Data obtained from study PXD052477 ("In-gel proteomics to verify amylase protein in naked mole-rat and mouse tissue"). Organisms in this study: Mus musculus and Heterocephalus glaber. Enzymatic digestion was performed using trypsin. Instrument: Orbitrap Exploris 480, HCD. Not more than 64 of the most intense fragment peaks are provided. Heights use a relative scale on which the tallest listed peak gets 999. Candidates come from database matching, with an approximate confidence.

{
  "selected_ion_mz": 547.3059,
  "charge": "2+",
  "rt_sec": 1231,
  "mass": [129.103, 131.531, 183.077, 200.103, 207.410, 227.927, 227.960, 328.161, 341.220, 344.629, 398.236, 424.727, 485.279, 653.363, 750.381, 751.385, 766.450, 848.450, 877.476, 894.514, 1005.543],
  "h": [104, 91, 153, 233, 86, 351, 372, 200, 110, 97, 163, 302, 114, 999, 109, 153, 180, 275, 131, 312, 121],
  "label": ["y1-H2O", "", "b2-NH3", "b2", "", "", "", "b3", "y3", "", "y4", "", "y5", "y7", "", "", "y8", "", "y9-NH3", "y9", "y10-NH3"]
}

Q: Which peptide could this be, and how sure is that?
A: AQQLPASGPPK (secure)

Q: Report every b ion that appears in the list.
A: b2 and b3.

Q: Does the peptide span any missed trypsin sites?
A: None.